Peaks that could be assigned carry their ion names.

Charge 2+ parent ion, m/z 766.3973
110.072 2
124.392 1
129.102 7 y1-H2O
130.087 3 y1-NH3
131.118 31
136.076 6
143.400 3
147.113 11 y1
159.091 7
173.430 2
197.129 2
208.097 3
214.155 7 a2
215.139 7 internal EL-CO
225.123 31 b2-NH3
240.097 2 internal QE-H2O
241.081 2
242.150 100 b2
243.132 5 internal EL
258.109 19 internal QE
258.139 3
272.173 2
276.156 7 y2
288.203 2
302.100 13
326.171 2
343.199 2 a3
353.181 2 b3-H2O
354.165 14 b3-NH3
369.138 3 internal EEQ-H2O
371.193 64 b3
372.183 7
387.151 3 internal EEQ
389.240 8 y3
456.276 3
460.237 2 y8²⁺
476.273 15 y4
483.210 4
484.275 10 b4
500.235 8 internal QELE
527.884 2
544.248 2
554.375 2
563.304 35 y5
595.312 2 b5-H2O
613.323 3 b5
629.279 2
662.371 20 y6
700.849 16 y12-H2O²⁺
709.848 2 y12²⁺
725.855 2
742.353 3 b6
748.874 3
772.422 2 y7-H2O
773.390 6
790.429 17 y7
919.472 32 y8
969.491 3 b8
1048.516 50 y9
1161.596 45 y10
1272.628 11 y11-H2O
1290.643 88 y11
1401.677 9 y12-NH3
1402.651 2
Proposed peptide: IQELEEQVSSLEK - 99%
Modifications: none
Chemical formula: C65H110N16O26
Theoretical neutral mass: 1530.7777 Da
Mass error: +1.5 ppm
Explained intensity: 85%
Backbone bonds with an ion: 12 of 12
Measured neutral mass: 1530.780 Da
Order not shown by the fragments: none

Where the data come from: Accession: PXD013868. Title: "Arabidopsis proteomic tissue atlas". The origin of the sample is Arabidopsis thaliana. Experimental condition: strain: Columbia-0; genotype: wild type. Protease: trypsin. The measurements used Q Exactive HF as the mass spectrometer and HCD for fragmentation.